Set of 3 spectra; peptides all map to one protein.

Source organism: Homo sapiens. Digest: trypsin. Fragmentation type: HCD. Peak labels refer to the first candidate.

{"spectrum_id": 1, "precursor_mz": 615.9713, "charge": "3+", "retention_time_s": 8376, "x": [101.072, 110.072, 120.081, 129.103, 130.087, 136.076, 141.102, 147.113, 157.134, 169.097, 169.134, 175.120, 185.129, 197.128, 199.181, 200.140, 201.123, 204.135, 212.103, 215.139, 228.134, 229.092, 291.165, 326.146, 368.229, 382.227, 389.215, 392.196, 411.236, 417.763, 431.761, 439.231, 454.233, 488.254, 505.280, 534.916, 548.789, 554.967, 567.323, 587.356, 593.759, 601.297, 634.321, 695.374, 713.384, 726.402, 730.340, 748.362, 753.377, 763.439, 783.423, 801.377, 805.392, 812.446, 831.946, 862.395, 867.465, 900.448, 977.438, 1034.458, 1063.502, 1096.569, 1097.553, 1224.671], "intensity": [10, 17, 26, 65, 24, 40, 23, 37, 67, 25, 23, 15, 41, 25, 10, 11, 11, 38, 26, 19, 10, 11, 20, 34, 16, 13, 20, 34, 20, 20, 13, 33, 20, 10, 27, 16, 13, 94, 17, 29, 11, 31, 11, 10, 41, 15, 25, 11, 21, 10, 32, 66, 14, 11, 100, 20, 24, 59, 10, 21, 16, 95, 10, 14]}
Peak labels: 129.103: y1-H2O; 130.087: y1-NH3; 147.113: y1; 204.135: y2; 392.196: y4; 488.254: y5-NH3; 505.280: y5; 634.321: y6; 695.374: b8-H2O; 713.384: b8; 748.362: y7; 805.392: y8; 812.446: b9; 977.438: y10; 1034.458: y11
Likeliest peptide: IPGISSTGVGDGGNELGMGK (firm)

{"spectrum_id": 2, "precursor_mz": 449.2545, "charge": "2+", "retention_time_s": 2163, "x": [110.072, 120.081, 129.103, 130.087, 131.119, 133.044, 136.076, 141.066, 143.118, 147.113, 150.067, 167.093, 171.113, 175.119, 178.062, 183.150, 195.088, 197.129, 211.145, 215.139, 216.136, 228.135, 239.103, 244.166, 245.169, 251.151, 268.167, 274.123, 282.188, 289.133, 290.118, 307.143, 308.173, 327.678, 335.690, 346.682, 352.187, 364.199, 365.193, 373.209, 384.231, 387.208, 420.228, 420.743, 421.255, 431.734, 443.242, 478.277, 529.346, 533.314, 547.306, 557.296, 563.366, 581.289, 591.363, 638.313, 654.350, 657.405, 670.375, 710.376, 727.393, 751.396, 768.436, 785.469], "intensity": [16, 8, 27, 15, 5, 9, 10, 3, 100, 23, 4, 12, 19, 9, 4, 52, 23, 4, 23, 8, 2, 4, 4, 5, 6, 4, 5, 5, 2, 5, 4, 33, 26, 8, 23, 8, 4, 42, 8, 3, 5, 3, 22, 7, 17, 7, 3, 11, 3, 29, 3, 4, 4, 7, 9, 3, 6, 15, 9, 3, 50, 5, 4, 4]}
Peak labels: 110.072: imm H; 129.103: y1-H2O; 130.087: y1-NH3; 133.044: imm C(cam); 143.118: a2; 147.113: y1; 167.093: internal GH-CO; 171.113: b2; 195.088: internal GH; 228.135: b3; 251.151: internal HL; 274.123: internal LC[+57.0215]; 289.133: y2-H2O; 290.118: y2-NH3; 307.143: y2; 308.173: internal IGH; 335.690: y5²⁺; 364.199: y6²⁺; 365.193: b4; 387.208: internal LLC[+57.0215]; 420.228: y3; 420.743: y7²⁺; 421.255: internal IGHL; 478.277: b5; 533.314: y4; 563.366: a6; 591.363: b6; 670.375: y5; 710.376: y6-NH3; 727.393: y6; 751.396: b7
Likeliest peptide: GIGHLLC[+57.0215]K (firm)

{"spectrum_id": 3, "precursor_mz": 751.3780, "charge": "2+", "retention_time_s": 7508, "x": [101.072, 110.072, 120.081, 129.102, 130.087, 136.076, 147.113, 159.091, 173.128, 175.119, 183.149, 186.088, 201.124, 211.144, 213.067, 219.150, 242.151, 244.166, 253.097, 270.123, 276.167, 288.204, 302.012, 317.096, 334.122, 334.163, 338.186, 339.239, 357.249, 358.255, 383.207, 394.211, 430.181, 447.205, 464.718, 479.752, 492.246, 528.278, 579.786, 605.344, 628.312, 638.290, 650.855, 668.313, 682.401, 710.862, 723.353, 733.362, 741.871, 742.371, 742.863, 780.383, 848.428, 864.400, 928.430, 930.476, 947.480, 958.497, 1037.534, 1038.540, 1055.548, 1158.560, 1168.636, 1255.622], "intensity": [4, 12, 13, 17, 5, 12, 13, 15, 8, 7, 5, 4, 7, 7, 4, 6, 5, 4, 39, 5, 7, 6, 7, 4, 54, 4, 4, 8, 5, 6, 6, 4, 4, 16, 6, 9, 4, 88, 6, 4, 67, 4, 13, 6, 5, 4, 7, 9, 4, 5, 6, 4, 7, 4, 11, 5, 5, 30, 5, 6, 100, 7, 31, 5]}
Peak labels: 101.072: imm Q; 159.091: imm W; 173.128: internal IS-CO; 175.119: y1; 183.149: internal LP-CO; 186.088: internal QG; 201.124: internal IS; 211.144: internal LP; 242.151: internal GAI; 270.123: b2-CH4SO; 276.167: y2; 334.122: b2; 383.207: b3-CH4SO; 447.205: b3; 479.752: y9²⁺; 492.246: y4; 528.278: y10²⁺; 742.371: precursor-H2O²⁺; 742.863: precursor-NH3²⁺; 958.497: y9; 1037.534: y10-H2O; 1055.548: y10; 1168.636: y11
Likeliest peptide: WM[+15.9949]LPPQGAISETR (firm)

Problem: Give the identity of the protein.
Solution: D-glutamate cyclase, mitochondrial (DGLUCY, Q7Z3D6).

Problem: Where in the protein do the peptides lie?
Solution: WMLPPQGAISETR (74-86), GIGHLLCK (310-317), IPGISSTGVGDGGNELGMGK (470-489).

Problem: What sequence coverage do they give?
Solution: In residues: 41 of 616, or 7%.